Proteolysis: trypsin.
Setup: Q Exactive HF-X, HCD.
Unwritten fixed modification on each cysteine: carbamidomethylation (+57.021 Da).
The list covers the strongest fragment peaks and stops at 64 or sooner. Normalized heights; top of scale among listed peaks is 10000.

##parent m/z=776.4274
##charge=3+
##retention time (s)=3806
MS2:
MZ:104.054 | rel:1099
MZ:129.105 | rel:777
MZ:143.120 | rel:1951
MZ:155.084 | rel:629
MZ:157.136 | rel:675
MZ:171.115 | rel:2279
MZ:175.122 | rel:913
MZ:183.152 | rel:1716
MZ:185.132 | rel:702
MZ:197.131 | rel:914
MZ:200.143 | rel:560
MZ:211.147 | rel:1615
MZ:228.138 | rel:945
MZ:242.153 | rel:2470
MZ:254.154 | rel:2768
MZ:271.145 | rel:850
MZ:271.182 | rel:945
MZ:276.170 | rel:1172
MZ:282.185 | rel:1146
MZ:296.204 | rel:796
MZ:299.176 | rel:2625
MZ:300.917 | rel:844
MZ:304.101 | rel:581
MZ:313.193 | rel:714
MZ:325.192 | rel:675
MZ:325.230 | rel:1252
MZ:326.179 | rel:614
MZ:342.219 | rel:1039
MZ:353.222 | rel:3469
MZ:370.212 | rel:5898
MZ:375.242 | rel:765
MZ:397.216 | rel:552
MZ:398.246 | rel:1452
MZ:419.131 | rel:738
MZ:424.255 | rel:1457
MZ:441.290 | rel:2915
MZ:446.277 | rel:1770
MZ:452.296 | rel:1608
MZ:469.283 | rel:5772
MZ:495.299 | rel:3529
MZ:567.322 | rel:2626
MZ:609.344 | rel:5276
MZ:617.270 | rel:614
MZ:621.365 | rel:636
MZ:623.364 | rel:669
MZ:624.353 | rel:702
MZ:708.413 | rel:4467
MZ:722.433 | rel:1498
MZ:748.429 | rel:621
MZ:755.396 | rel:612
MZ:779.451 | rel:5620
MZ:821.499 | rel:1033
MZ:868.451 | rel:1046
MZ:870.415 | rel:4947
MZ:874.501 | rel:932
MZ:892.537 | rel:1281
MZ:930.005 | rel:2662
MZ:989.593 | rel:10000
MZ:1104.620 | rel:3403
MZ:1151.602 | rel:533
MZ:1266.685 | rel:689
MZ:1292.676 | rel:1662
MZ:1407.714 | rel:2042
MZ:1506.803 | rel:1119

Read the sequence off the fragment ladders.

Since the precursor at m/z 776.4274 has charge 3+, its neutral mass is 2326.260 Da.

The y series is read from the C-terminus and starts from water plus a proton (19.018):
y1 175.122: +156.104 = R
y2 276.170: +101.048 = T
y3 375.242: +99.072 = V
y4 446.277: +71.035 = A
y5 609.344: +163.067 = Y
y6 708.413: +99.069 = V
y7 779.451: +71.038 = A
y8 892.537: +113.086 = L/I
y9 989.593: +97.056 = P
y10 1104.620: +115.027 = D
y12 1292.676: +188.056 = tentatively G + M, order unknown
y13 1407.714: +115.038 = D
Delta (MH+ - last y): 919.55 = a gap, not read here

b series from the N-terminal end, starting value H+ (1.007):
b2 171.115: +170.108 = tentatively A + V, or G + L/I, order unknown
b3 242.153: +71.038 = A
b4 313.193: +71.040 = A
b5 370.212: +57.019 = G
b6 469.283: +99.071 = V
b8 623.364: +154.081 = tentatively G + P, order unknown
b9 722.433: +99.069 = V
b10 821.499: +99.066 = V

b 821.499 plus y 1407.714 differs from the neutral mass plus two protons by 99.06 = V

Sequence with mass gaps: <170.108>AAGV<154.081>VVVD<188.056>DPLAVYAVTR. Each L may be isoleucine.

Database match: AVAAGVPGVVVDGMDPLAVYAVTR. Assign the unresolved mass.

170.108: AV, 170.106 by calculation
154.081: PG, 154.074 by calculation
188.056: GM, 188.062 by calculation
Calculated mass 2326.236 Da; observed 2326.260 Da.

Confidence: confident, 99%
Labelled peaks:
- y9, 989.59
- b5, 370.21
- b6, 469.28
- y7, 779.45
- y5, 609.34
- y6, 708.41
- y9²⁺, 495.30
- int(VPGV), 353.22
- y10, 1104.62
- a6, 441.29
- int(GVP), 254.15
- y18²⁺, 930.01
- int(PGVVVD), 567.32
- int(VAAG), 299.18
- b3, 242.15
- b2, 171.12
- y13, 1407.71
- a2, 143.12
- y4, 446.28
- int(PL-CO), 183.15
- y12, 1292.68
- int(PL), 211.15
- int(PGVVV), 452.30
- b9, 722.43
- y8, 892.54
- y2, 276.17
- int(PLA), 282.19
- imm. M, 104.05
- a5, 342.22
- b10, 821.50
- int(AGV), 228.14
- int(VP), 197.13
- y1, 175.12
- y3, 375.24
- int(DGMD), 419.13
- b4, 313.19
- int(LA), 185.13
- int(LA-CO), 157.14
- int(AGVP), 325.19
- b8, 623.36
- int(PG), 155.08
- int(DGM), 304.10
- int(DPLA), 397.22